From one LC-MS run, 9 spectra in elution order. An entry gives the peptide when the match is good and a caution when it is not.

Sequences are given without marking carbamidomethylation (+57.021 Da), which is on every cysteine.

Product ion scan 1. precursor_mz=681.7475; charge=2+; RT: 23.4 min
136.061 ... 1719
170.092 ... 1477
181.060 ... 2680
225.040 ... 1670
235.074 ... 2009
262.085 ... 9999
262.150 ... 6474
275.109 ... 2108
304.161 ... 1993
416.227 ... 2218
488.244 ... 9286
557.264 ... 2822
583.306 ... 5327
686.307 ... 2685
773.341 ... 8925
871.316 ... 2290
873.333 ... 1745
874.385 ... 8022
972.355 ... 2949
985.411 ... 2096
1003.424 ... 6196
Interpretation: NM[Oxidation]ETSES[Phospho]PESR
Estimated confidence: 99%
Modified residues: oxidation on M2 and phosphorylation on S7
Bond coverage: 5 of 10
Annotation: y2+ 262.15 | y4+ 488.24 | y7+ 871.32 | y8+ 972.36 | b2+ 262.09 | y5-H3PO4+ 557.26 | y6-H3PO4+ 686.31 | y7-H3PO4+ 773.34 | y8-H3PO4+ 874.39 | y9-H3PO4+ 1003.42

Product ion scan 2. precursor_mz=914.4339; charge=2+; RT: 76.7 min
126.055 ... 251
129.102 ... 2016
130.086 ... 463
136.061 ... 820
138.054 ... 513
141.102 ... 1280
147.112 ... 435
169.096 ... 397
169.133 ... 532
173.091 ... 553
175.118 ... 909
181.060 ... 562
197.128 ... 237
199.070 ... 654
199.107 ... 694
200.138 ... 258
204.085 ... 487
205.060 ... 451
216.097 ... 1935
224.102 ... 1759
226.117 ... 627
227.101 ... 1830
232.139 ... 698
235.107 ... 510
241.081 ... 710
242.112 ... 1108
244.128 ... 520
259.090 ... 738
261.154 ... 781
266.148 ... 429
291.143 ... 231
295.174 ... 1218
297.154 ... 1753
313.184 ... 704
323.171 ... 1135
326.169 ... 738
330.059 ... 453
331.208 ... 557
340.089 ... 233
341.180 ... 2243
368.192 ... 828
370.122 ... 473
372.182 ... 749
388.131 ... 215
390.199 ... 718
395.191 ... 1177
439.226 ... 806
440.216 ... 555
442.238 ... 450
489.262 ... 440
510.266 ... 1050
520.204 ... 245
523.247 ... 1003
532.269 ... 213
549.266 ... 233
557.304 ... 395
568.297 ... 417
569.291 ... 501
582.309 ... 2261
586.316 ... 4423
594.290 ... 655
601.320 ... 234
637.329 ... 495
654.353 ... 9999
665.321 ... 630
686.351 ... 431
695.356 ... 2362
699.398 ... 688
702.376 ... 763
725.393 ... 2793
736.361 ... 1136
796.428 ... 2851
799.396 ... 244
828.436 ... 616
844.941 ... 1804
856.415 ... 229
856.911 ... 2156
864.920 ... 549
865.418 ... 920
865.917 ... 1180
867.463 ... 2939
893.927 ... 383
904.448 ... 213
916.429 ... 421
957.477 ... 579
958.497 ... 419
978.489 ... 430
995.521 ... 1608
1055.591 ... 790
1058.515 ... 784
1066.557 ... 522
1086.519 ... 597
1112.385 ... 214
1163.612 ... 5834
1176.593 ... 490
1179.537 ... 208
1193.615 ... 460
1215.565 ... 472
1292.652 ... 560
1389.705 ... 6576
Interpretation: ATS[Phospho]VPEPAQAAAPPEVGR
Estimated confidence: 90%
Other possibilities: AT[Phospho]SVPEPAQAAAPPEVGR - 5%
Modified residues: phosphorylation on S3
Bond coverage: 15 of 17
Annotation (first sequence): y1+ 175.12 | y2+ 232.14 | y3+ 331.21 | y5+ 557.30 | y6+ 654.35 | y7+ 725.39 | y8+ 796.43 | y9+ 867.46 | y10+ 995.52 | y11+ 1066.56 | y12+ 1163.61 | y12++ 582.31 | y13+ 1292.65 | y14+ 1389.71 | y14++ 695.36 | b2+ 173.09 | b3+ 340.09 | y4-H2O+ 442.24 | y6-NH3+ 637.33 | y10-NH3+ 978.49 | y10-H2O++ 489.26 | y14-H2O++ 686.35 | b3-H3PO4+ 242.11 | b4-H3PO4+ 341.18 | PA-CO internal 141.10 | PA internal 169.10 | VP-CO internal 169.13 | VP internal 197.13 | PE-CO internal 199.11 | PE internal 227.10 | APP internal 266.15 | PAQ internal 297.15 | VPE internal 326.17 | PAQA internal 368.19 | PEPA internal 395.19 | PAQAA internal 439.23 | PAQAAA internal 510.27 | PEPAQ internal 523.25

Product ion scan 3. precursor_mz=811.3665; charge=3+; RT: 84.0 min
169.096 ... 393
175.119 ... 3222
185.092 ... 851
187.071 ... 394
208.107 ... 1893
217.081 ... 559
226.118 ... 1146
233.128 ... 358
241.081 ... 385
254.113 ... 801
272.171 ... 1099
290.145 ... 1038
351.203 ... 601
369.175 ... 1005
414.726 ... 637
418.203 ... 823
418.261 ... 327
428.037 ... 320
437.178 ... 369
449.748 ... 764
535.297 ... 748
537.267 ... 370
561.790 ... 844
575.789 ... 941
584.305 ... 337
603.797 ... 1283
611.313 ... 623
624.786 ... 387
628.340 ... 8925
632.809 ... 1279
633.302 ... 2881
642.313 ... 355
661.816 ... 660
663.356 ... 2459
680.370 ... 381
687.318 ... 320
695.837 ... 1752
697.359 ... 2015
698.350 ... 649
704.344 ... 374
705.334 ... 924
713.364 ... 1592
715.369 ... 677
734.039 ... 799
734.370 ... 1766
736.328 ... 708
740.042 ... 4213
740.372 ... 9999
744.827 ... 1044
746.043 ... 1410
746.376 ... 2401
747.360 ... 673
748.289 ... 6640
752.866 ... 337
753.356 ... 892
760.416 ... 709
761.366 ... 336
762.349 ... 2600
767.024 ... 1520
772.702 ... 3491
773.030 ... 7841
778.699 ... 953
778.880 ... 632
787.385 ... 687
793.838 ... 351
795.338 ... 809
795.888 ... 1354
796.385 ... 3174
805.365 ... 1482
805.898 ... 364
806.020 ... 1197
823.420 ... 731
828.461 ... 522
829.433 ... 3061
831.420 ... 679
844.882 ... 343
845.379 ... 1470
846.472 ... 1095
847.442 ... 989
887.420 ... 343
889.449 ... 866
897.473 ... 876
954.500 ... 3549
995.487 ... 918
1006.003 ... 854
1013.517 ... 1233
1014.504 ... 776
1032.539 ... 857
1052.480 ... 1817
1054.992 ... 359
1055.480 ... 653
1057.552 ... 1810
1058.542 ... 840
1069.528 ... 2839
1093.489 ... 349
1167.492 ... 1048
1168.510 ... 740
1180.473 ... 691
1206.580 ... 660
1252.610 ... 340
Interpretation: QPGLRQPS[Phospho]PSHDGS[Phospho]LSPLQDR
Estimated confidence: 55%
Other possibilities: QPGLRQPS[Phospho]PSHDGSLS[Phospho]PLQDR - 45%
Annotation (first sequence): y1+ 175.12 | y2+ 290.15 | y3+ 418.20 | y5+ 628.34 | y6+ 715.37 | y7+ 828.46 | y7++ 414.73 | y9+ 1052.48 | y10+ 1167.49 | y13++ 744.83 | y19+++ 736.33 | b2+ 226.12 | b11++ 633.30 | y5-NH3+ 611.31 | y6-H2O+ 697.36 | y6-NH3+ 698.35 | y8-H3PO4+ 897.47 | y9-H3PO4+ 954.50 | y10-H3PO4+ 1069.53 | y11-H3PO4+ 1206.58 | y11-H3PO4++ 603.80 | y13-H3PO4++ 695.84 | y19-H3PO4++ 1054.99 | b2-H2O+ 208.11 | b5-NH3+ 535.30 | b6-NH3+ 663.36 | b7-NH3+ 760.42 | b11-H3PO4++ 584.31 | b11-NH3++ 624.79 | prec-H3PO4+++ 778.70 | prec-H2O+++ 805.37 | PSHD internal 437.18

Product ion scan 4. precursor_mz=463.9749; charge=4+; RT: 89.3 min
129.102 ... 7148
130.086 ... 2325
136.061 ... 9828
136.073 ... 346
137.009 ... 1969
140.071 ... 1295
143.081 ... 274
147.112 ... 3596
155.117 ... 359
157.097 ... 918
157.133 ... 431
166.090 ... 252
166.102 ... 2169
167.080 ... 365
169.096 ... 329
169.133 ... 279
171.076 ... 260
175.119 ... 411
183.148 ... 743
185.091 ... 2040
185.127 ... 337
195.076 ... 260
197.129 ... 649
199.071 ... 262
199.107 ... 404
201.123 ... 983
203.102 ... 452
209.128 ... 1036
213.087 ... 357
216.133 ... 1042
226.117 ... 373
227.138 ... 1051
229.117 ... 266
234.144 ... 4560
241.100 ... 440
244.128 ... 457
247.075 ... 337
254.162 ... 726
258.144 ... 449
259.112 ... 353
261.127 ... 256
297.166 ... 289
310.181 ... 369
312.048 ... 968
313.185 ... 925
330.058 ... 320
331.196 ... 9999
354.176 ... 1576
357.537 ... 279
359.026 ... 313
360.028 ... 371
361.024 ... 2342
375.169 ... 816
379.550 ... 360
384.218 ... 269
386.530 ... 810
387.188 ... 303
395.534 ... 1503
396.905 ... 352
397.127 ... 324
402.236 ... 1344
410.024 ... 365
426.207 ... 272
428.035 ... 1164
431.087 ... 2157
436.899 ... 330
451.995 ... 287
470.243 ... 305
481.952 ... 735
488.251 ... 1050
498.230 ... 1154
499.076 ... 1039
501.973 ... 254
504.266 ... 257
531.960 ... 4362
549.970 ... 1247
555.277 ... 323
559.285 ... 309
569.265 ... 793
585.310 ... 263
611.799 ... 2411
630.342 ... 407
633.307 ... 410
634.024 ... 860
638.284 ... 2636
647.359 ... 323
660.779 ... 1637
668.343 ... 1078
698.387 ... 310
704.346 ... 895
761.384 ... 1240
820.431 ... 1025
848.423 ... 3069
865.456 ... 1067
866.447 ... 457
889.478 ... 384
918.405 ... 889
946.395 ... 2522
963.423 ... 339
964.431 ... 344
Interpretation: ETERAS[Phospho]PIKMDLAPSK
Estimated confidence: 85%
Modified residues: phosphorylation on S6
Bond coverage: 7 of 15
Annotation: y1+ 147.11 | y2+ 234.14 | y3+ 331.20 | y3++ 166.10 | y4+ 402.24 | y6+ 630.34 | y7+ 761.38 | y8+ 889.48 | y8+++ 297.17 | y1-H2O+ 129.10 | y1-NH3+ 130.09 | y2-H2O+ 216.13 | y3-H2O+ 313.19 | y3-H2O++ 157.10 | y13-H3PO4++ 698.39 | b2-H2O+ 213.09 | b4-H2O+ 498.23 | b5-H2O+ 569.27 | b8-H2O+ 946.40 | b11-H2O++ 660.78 | a2+ 203.10 | KMD internal 375.17 | IKMD internal 488.25

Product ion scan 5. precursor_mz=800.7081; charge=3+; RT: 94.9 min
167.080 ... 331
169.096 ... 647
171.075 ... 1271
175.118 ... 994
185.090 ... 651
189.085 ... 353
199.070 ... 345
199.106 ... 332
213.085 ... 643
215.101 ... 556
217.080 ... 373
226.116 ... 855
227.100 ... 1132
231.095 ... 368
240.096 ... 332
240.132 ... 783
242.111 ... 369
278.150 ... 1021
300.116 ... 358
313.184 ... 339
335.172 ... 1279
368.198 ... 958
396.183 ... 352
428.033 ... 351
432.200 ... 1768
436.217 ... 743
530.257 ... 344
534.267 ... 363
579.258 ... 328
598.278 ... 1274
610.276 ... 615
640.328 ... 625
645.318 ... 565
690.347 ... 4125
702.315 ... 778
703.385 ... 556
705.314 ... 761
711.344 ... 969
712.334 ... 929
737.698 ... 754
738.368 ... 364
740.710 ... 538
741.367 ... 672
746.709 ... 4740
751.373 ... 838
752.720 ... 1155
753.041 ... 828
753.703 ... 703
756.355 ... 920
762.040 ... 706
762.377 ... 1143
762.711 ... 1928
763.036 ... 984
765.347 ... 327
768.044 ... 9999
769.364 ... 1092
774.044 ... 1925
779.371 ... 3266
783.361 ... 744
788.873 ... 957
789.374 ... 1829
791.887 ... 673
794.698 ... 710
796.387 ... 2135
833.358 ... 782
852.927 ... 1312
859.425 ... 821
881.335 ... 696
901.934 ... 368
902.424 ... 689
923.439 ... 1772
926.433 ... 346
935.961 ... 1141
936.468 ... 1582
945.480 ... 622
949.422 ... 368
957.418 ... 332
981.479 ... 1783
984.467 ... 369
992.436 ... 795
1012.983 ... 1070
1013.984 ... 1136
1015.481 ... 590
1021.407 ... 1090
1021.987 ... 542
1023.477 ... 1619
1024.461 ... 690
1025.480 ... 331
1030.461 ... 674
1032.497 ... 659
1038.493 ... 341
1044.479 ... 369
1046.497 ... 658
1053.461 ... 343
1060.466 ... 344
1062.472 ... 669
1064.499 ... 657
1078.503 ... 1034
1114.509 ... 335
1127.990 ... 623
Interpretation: M[Oxidation]QRPS[Phospho]LPDLSRPNTTSSTGMK
Estimated confidence: 99%
Modified residues: oxidation on M1 and phosphorylation on S5
Bond coverage: 11 of 20
Protein's organism: Macaca mulatta
Annotation: y2+ 278.15 | y3+ 335.17 | y4+ 436.22 | y6+ 610.28 | y7+ 711.34 | y9+ 926.43 | y10+ 1023.48 | y13++ 690.35 | y15++ 796.39 | y16++ 852.93 | b3+ 432.20 | b8+ 1021.41 | y18-H3PO4++ 935.96 | b3-CH4SO+ 368.20 | b5-H3PO4+ 598.28 | b8-H3PO4+ 923.44 | b8-CH4SO+ 957.42 | b11-H3PO4++ 640.33 | b18-H3PO4++ 984.47 | b18-H2O++ 1024.46 | b19-H3PO4++ 1012.98 | b19-NH3++ 1053.46 | b20-H3PO4++ 1078.50 | prec-H3PO4+++ 768.04 | prec-CH4SO+++ 779.37 | prec-H2O+++ 794.70 | y18-H3PO4++ 13C 936.47

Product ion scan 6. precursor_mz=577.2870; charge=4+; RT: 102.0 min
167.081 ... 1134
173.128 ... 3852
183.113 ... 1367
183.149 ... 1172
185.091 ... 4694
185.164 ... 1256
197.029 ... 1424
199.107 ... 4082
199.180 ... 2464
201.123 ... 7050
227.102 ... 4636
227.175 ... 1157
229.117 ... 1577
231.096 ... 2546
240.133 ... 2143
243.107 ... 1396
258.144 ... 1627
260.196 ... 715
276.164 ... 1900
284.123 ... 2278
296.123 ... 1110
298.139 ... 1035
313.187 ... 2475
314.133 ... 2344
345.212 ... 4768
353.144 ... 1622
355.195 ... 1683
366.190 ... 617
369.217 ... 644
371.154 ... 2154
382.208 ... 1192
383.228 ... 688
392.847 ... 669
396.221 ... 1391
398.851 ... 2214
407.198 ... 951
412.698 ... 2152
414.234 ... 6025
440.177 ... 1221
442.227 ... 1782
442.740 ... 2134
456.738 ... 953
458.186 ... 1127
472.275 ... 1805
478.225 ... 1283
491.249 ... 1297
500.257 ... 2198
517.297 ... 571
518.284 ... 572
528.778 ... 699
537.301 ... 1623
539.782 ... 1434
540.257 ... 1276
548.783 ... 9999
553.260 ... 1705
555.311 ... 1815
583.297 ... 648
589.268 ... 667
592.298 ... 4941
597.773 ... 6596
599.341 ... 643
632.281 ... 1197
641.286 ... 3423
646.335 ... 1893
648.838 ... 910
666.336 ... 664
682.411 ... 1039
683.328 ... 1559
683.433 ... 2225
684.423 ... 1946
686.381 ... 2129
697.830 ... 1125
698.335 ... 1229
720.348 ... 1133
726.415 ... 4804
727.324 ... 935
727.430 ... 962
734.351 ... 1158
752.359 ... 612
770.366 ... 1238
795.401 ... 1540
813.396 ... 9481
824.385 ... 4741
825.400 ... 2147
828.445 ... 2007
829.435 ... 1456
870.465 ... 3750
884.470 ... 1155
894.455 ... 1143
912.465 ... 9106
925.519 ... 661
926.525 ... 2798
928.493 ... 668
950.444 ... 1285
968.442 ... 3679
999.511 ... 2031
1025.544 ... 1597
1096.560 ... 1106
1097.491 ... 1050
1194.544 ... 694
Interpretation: SPEKIEEVLSPEGSPSKS[Phospho]PTK
Estimated confidence: 95%
Modified residues: phosphorylation on S18
Bond coverage: 12 of 20
Annotation: y3+ 345.21 | y7+ 824.39 | y7++ 412.70 | y9+ 968.44 | y10+ 1097.49 | y11+ 1194.54 | y11++ 597.77 | y11+++ 398.85 | y12++ 641.29 | y13++ 697.83 | b2+ 185.09 | b3+ 314.13 | b4+ 442.23 | b5+ 555.31 | b7+ 813.40 | b7++ 407.20 | b8+ 912.47 | b8++ 456.74 | b9+ 1025.54 | y4-H3PO4+ 414.23 | y7-H3PO4+ 726.42 | y9-H3PO4+ 870.47 | y9-H2O+ 950.44 | y10-H3PO4+ 999.51 | y10-H3PO4++ 500.26 | y11-H3PO4+ 1096.56 | y11-H3PO4++ 548.78 | y12-H3PO4++ 592.30 | y12-H2O++ 632.28 | y13-H3PO4++ 648.84 | b2-H2O+ 167.08 | b3-H2O+ 296.12 | b5-H2O+ 537.30 | b6-H2O+ 666.34 | b8-H2O+ 894.46 | b16-NH3++ 825.40 | a8+ 884.47 | LS-CO internal 173.13 | LS-H2O internal 183.11 | PT internal 199.11 | LS internal 201.12 | PE internal 227.10 | EV internal 229.12 | EK-H2O internal 240.13 | EK internal 258.14 | PEG internal 284.12 | PSK internal 313.19 | PEK internal 355.20 | SPEG internal 371.15 | y13++ 13C 698.34

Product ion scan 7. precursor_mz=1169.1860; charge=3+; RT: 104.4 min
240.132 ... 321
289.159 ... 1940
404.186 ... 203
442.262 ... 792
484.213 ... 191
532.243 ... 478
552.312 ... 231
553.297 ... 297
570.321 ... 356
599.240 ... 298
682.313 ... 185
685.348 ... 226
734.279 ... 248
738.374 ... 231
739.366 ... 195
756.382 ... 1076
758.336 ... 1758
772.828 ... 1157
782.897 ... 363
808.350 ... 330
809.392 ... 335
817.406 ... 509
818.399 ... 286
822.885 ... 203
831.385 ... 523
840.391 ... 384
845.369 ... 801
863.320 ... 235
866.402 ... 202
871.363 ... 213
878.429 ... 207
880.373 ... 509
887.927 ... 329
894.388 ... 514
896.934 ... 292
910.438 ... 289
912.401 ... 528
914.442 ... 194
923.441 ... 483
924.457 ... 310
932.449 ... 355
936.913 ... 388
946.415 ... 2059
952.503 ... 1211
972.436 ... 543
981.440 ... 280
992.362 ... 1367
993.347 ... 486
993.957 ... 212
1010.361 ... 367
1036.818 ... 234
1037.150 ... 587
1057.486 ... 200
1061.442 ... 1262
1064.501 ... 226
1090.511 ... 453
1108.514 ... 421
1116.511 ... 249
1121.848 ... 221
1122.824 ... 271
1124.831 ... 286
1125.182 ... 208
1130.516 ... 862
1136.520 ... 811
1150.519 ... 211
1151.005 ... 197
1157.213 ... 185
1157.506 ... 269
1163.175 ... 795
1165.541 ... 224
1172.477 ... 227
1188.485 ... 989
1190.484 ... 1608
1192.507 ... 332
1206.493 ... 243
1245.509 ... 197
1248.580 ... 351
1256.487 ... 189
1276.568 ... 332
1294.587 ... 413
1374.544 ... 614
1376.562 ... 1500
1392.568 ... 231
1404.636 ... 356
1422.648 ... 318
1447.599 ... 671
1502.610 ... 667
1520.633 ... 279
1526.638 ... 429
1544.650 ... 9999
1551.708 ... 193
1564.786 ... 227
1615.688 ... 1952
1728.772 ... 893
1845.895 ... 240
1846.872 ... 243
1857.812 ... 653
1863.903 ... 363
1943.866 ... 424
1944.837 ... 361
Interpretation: ETS[Phospho]PTREEPVGEQKELAPAWEDTSPEQDNR
Estimated confidence: 75%
Other possibilities: ET[Phospho]SPTREEPVGEQKELAPAWEDTSPEQDNR - 15%; ETSPT[Phospho]REEPVGEQKELAPAWEDTSPEQDNR - 5%
Annotation (first sequence): y2+ 289.16 | y3+ 404.19 | y4+ 532.24 | y6+ 758.34 | y7+ 845.37 | y8+ 946.42 | y9+ 1061.44 | y10+ 1190.48 | y11+ 1376.56 | y12+ 1447.60 | y13+ 1544.65 | y13++ 772.83 | y14+ 1615.69 | y14++ 808.35 | y15+ 1728.77 | y16+ 1857.81 | y18++ 1057.49 | y20++ 1150.52 | y22++ 1248.58 | y27+++ 1036.82 | b10+ 1206.49 | b12+ 1392.57 | b17++ 981.44 | y10-H2O+ 1172.48 | y13-H2O+ 1526.64 | b6-H2O+ 734.28 | b7-H2O+ 863.32 | b8-H3PO4+ 912.40 | b8-H2O+ 992.36 | b8-NH3+ 993.35 | b10-H3PO4+ 1108.51 | b10-H2O+ 1188.49 | b11-H3PO4+ 1165.54 | b11-H2O+ 1245.51 | b12-H3PO4+ 1294.59 | b12-H2O+ 1374.54 | b13-H3PO4+ 1422.65 | b13-H2O+ 1502.61 | b15-H3PO4++ 840.39 | b15-H2O++ 880.37 | b16-H3PO4++ 896.93 | b16-H2O++ 936.91 | b17-H3PO4+ 1863.90 | b17-H2O+ 1943.87 | b17-NH3+ 1944.84 | b17-H3PO4++ 932.45 | b17-H2O++ 972.44 | prec-H3PO4+++ 1136.52 | prec-H2O+++ 1163.18 | APA internal 240.13 | KELA internal 442.26 | PAWE internal 484.21 | PAWED internal 599.24 | y27+++ 13C 1037.15

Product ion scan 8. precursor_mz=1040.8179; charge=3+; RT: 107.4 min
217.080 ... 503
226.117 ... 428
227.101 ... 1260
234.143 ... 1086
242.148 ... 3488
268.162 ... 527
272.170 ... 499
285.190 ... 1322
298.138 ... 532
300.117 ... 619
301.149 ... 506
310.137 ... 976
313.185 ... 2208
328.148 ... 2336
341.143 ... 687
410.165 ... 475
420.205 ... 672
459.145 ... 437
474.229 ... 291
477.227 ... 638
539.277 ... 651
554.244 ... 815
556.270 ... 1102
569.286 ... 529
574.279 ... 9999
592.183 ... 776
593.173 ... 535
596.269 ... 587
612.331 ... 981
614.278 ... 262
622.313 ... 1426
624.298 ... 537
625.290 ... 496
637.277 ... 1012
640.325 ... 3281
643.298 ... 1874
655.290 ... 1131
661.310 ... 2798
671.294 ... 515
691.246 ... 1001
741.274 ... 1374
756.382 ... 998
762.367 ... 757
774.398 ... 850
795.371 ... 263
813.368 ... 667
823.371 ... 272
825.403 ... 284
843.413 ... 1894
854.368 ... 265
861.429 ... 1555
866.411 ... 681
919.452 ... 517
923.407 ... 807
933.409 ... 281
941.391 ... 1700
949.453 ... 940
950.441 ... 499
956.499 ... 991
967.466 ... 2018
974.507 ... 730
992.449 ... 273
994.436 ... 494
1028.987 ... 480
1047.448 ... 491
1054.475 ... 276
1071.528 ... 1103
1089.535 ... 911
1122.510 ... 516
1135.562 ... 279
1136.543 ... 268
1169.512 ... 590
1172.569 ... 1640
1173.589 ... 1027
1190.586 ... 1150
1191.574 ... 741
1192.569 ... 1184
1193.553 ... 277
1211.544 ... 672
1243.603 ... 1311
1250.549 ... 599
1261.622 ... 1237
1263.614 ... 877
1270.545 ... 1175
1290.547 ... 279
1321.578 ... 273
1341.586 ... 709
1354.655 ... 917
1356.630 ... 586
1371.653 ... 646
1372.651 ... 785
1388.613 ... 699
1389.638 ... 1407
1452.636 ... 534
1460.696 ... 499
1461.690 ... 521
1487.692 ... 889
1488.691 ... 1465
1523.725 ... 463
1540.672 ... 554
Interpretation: AGLAPETPETPAGASETAQATDLSLS[Phospho]PGGESK
Estimated confidence: 85%
Other possibilities: AGLAPETPETPAGASETAQATDLS[Phospho]LSPGGESK - 10%
Modified residues: phosphorylation on S26
Bond coverage: 21 of 31
Annotation (first sequence): y2+ 234.14 | y4+ 420.21 | y5+ 477.23 | y6+ 574.28 | y7+ 741.27 | y8+ 854.37 | y9+ 941.39 | y10+ 1054.48 | y11+ 1169.51 | y12+ 1270.55 | y13+ 1341.59 | y13++ 671.29 | y15+ 1540.67 | b3+ 242.15 | b4+ 313.19 | b6+ 539.28 | b7+ 640.33 | b9+ 866.41 | b10+ 967.47 | b12+ 1135.56 | b13+ 1192.57 | b14+ 1263.61 | y6-H2O+ 556.27 | y7-H3PO4+ 643.30 | y8-H3PO4+ 756.38 | y9-H3PO4+ 843.41 | y10-H3PO4+ 956.50 | y11-H3PO4+ 1071.53 | y12-H3PO4+ 1172.57 | y13-H3PO4+ 1243.60 | y14-H3PO4+ 1371.65 | b7-H2O+ 622.31 | b10-H2O+ 949.45 | b16-H2O+ 1461.69 | a4+ 285.19 | a7+ 612.33 | SE internal 217.08 | PAG internal 226.12 | PE internal 227.10 | APE internal 298.14 | TAQ internal 301.15 | PET-H2O internal 310.14 | PET internal 328.15 | PGGE internal 341.14 | PETPE internal 554.24 | PETPET internal 655.29 | y14-H3PO4+ 13C 1372.65

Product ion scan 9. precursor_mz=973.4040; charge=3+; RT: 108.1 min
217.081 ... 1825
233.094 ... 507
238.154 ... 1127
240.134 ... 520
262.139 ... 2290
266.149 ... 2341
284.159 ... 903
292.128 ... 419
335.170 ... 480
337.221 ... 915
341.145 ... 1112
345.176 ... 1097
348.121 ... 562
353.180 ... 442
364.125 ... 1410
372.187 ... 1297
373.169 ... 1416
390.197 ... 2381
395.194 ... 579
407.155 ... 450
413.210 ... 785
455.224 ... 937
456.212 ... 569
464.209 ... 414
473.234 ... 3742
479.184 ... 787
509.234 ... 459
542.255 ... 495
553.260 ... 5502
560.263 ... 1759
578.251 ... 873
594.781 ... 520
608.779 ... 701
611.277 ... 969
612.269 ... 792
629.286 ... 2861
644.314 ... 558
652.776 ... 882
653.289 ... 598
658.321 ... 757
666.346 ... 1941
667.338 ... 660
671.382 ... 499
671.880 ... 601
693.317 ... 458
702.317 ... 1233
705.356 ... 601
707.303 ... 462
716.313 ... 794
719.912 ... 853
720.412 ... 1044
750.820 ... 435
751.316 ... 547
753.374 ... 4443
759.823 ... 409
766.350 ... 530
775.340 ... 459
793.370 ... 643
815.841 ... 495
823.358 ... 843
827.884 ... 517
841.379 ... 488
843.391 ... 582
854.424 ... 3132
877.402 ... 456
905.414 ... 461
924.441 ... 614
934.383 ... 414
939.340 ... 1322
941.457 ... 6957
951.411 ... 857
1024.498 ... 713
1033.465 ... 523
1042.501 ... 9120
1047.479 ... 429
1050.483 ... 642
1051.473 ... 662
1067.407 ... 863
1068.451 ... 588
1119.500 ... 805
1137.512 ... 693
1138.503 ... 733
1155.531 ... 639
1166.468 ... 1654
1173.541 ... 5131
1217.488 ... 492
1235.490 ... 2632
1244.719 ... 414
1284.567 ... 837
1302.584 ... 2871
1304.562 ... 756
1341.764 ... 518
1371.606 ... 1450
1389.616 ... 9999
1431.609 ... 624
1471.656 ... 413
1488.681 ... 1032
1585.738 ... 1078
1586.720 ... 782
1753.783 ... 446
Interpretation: SEKQSS[Phospho]PDQVS[Phospho]PVSEMTSTSLYQDK
Estimated confidence: 98%
Modified residues: phosphorylation on S6 and phosphorylation on S11
Bond coverage: 20 of 24
Annotation: y2+ 262.14 | y3+ 390.20 | y4+ 553.26 | y5+ 666.35 | y6+ 753.37 | y7+ 854.42 | y8+ 941.46 | y9+ 1042.50 | y10+ 1173.54 | y11+ 1302.58 | y12+ 1389.62 | y13+ 1488.68 | y14+ 1585.74 | y14++ 793.37 | b2+ 217.08 | b3+ 345.18 | b4+ 473.23 | b5+ 560.26 | b8+ 939.34 | b9+ 1067.41 | b10+ 1166.47 | y3-H2O+ 372.19 | y3-NH3+ 373.17 | y9-H2O+ 1024.50 | y10-H2O+ 1155.53 | y11-H2O+ 1284.57 | y12-H2O+ 1371.61 | y13-NH3+ 1471.66 | y15-H3PO4++ 827.88 | y19-H3PO4++ 1047.48 | b4-H2O+ 455.22 | b4-NH3+ 456.21 | b5-H2O+ 542.26 | b6-H3PO4+ 629.29 | b11-H3PO4+ 1235.49 | b13-H3PO4+ 1431.61 | b13-H3PO4++ 716.31 | b14-H3PO4++ 759.82 | MT internal 233.09 | PVS-H2O internal 266.15 | PVS internal 284.16 | YQ internal 292.13 | PDQ internal 341.15 | SEM internal 348.12 | VS[Phospho]P internal 364.13 | YQD internal 407.16

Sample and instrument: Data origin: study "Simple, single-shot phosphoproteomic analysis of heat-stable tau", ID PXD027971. The study's record names Macaca mulatta and Rattus norvegicus. Conditions of this sample: material: dorsolateral prefrontal cortex; time: 15.5 years of age; age group: young; extract: heat-stable fraction, TiO2 phosphopeptide enrichment. Protease: trypsin. Mass spectrometer: Q Exactive.